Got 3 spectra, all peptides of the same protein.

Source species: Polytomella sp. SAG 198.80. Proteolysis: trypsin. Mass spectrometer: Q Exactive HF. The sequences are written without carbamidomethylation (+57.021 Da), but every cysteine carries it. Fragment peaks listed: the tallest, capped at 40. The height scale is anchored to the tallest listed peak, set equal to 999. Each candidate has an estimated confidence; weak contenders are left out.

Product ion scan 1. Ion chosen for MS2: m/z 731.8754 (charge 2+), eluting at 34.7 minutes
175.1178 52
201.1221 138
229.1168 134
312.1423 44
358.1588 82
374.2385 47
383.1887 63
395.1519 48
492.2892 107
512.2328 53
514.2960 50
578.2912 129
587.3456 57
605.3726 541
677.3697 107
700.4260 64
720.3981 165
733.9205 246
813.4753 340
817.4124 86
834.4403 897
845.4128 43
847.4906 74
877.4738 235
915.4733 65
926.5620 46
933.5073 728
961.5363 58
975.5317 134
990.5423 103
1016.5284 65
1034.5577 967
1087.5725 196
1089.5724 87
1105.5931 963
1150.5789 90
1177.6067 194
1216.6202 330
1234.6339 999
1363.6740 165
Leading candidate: VEEATVNDLGFIR (almost certain, 99%)
Fragment ions:
175.12	y1
201.12	a2
229.12	b2
358.16	b3
492.29	y4
512.23	b5-H2O
605.37	y5
720.40	y6
817.41	y7-NH3
834.44	y7
933.51	y8
1034.56	y9
1087.57	y10-H2O
1105.59	y10
1216.62	y11-H2O
1234.63	y11
1363.67	y12

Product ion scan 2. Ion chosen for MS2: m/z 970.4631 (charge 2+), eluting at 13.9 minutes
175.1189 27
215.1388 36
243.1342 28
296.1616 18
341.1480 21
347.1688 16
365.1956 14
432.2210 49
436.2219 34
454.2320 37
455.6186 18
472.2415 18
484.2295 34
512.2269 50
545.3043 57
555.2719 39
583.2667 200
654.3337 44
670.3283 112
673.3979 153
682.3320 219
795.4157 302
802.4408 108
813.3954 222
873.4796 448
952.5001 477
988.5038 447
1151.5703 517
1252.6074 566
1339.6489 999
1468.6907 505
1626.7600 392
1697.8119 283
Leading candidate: ELAGTESTYDAEKIQER (almost certain, 99%)
Fragment ions:
175.12	y1
215.14	a2
243.13	b2
296.16	b3-H2O
432.22	y3
454.23	b5-H2O
472.24	b5
545.30	y4
583.27	b6-H2O
670.33	y11^2+
673.40	y5
802.44	y6
873.48	y7
988.50	y8
1151.57	y9
1252.61	y10
1339.65	y11
1468.69	y12
1626.76	y14
1697.81	y15

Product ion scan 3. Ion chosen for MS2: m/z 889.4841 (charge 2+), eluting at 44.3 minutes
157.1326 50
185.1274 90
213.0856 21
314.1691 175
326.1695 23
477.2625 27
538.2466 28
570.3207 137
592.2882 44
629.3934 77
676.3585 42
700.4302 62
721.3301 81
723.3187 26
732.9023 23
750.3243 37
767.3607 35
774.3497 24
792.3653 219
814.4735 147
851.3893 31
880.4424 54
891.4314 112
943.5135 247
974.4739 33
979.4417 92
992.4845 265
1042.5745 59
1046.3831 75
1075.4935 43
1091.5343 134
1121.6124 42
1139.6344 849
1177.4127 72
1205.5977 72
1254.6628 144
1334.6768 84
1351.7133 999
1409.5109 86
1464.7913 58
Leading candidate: AIELPDPVENAGAQLIK (almost certain, 99%)
Fragment ions:
157.13	a2
185.13	b2
213.09	internal PD
314.17	b3
326.17	internal LPD
538.25	internal PDPVE
570.32	y11^2+
629.39	y6
676.36	y13^2+
700.43	y7
732.90	y14^2+
814.47	y8
943.51	y9
1042.57	y10
1139.63	y11
1254.66	y12
1334.68	y13-NH3
1351.71	y13
1464.79	y14
Further peaks fit a co-eluting peptide: NDDDEAKEEMYSFVTVAEDQTTK, charge 3, m/z 889.05; its peaks: y4 477.26, y5 592.29, y6 721.33, y7 792.37, y8 891.43, y9 992.48, b9 1046.38

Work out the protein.
Uncharacterized protein (PPAR00522_LOCUS17407, A0A7S0VAL2, Polytomella parva).

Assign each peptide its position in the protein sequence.
AIELPDPVENAGAQLIK (83-99), VEEATVNDLGFIR (333-345), ELAGTESTYDAEKIQER (376-392).

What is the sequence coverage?
covered=47; length=580 residues; coverage=8%